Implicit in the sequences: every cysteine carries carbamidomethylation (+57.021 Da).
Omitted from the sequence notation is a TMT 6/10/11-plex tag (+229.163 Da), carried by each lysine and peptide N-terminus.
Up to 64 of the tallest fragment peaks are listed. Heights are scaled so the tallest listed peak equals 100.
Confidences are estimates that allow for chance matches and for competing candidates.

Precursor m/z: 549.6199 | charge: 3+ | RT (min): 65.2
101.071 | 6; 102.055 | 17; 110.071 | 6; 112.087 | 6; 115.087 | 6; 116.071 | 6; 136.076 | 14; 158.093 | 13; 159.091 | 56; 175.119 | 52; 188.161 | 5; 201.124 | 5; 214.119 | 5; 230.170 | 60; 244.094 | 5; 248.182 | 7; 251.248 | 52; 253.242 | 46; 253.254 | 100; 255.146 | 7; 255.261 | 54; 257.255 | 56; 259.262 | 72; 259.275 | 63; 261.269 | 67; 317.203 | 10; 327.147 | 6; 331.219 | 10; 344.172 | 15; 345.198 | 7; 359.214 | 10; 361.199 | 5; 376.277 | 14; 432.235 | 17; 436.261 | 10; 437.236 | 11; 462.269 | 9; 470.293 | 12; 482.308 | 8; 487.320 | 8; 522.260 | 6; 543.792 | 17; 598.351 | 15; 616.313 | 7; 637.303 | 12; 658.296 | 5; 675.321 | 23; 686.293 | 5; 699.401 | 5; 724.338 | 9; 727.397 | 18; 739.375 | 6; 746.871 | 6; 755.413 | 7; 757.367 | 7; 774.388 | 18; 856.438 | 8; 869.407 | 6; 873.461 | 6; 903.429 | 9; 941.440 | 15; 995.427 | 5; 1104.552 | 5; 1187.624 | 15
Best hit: TRQEEVNEAWR
ID confidence: firm, 99%
Mods: only the fixed ones | Chemical formula: C67[13C]4H112N21[15N]O23 | Error: +0.2 ppm | Bonds covered: 9 of 10 | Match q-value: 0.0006 | Source protein: Spectrin alpha (MGAL_10B045158, A0A8B6D810)
Labelled peaks: y_1 175.12, y_2 361.20, y_3 432.24, y_5 675.32, y_6 774.39, y_7 903.43, b_1 331.22, b_2 487.32, b_5 873.46, b_5^2 437.24, b_7^2 543.79, y_1-NH3 158.09, y_2-NH3 344.17, y_5-NH3 658.30, y_6-NH3 757.37, b_2-NH3 470.29, b_3-NH3 598.35, b_4-NH3 727.40, b_5-NH3 856.44, Imm-Q 101.07, Imm-E 102.06, Imm-R-NH3 112.09, Imm-W 159.09, intact tag 230.17

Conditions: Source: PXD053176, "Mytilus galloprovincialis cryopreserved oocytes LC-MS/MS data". Sample organism: Mytilus galloprovincialis. Sample conditions: material: oocytes; multiplexed conditions: seawater control, DMSO 1.5 M, ethylene glycol 1.5 M, each cryoprotectant with flash freezing or monitored slow freezing; fraction: 2. Digestion was done with trypsin. Tandem mass spectra were obtained on LTQ Orbitrap Elite.